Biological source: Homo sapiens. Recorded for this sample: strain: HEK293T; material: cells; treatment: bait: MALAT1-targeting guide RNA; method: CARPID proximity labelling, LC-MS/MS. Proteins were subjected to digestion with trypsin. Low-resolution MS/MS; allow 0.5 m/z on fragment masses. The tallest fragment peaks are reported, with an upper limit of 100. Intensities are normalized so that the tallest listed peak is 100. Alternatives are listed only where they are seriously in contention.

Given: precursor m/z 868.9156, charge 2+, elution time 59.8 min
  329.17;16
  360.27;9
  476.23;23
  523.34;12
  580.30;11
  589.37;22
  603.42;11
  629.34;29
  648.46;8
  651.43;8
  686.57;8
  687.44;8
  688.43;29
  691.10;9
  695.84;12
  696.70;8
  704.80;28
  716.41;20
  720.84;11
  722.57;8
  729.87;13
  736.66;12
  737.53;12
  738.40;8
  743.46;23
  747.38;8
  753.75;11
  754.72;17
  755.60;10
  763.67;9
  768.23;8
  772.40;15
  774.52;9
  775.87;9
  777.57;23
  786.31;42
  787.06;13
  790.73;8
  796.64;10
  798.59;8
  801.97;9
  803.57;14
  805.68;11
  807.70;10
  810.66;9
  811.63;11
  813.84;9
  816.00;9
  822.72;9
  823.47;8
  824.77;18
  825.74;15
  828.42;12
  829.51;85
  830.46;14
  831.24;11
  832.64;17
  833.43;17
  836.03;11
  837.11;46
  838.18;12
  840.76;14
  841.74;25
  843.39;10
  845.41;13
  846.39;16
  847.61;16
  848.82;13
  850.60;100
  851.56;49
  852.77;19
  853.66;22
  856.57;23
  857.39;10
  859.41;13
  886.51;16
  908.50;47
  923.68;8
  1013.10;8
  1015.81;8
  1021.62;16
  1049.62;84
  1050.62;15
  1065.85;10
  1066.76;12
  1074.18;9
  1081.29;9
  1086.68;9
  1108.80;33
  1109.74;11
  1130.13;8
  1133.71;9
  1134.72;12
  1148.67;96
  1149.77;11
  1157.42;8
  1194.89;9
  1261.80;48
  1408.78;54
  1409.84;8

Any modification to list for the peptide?
Yes. On the peptide: oxidation on M12.

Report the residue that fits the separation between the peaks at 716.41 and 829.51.
The difference is 113.10, which corresponds to leucine or isoleucine (L/I), residue mass 113.08.

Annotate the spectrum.
329.17: y2 +YF
476.23: y3 +M(ox)
589.37: y4 +L
688.43: y5 +V
908.50: y7 +GY
1021.62: y8 +L
1108.80: y9 +S
629.34: b5
716.41: b6 +S
829.51: b7 +L
886.51: b8 +G
1049.62: b9 +Y
1148.67: b10 +V
1261.80: b11 +L
1408.78: b12 +M(ox)
830.46: b7 M+1
1050.62: b9 M+1
1109.74: y9 M+1
1149.77: b10 M+1
1409.84: b12 M+1

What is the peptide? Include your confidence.
RDDLESLGYVLM(ox)YF, probability 99%